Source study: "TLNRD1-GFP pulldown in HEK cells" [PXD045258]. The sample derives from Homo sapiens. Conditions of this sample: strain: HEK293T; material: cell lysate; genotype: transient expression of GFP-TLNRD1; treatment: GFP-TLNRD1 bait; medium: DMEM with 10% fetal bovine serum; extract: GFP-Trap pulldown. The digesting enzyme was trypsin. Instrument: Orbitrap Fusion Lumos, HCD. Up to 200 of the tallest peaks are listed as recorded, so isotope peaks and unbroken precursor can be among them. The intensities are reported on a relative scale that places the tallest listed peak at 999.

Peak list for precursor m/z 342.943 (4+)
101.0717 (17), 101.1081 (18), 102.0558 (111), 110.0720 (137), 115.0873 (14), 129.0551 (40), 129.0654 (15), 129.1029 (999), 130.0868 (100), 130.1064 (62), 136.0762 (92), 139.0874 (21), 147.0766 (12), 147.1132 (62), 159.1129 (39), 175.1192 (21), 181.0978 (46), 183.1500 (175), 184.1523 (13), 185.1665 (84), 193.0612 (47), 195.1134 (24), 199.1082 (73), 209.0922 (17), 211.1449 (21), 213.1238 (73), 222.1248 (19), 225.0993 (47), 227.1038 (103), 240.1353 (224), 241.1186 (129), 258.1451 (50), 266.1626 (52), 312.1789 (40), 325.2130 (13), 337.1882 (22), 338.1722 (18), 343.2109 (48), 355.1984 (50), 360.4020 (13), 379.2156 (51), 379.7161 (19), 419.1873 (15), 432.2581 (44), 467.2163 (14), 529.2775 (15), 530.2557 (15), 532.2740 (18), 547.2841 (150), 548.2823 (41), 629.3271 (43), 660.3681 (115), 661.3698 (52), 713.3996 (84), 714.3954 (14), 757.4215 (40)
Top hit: KEPEKPIDREK (firm, 99%)
Formula: C59H101N17O20; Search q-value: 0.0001; Source protein: Histone deacetylase complex subunit SAP18 (SAP18, O00422); Protein's organism: Homo sapiens; Measured neutral mass: 1367.743 Da
Assignments: a1 (101.1081), imm. E (102.0558), y1-H2O (129.1029), y1-NH3 (130.0868), y1-H2O M+1 (130.1064), y1 (147.1132), b2-H2O (240.1353), b2-NH3 (241.1186), b2 (258.1451), b3-H2O (337.1882), b3-NH3 (338.1722), b3 (355.1984), y6^2 (379.2156), y6^2 M+1 (379.7161), y3 (432.2581), b4-NH3 (467.2163), y4-H2O (529.2775), y4-NH3 (530.2557), y4 (547.2841), y4 M+1 (548.2823), y5 (660.3681), y5 M+1 (661.3698), y6 (757.4215)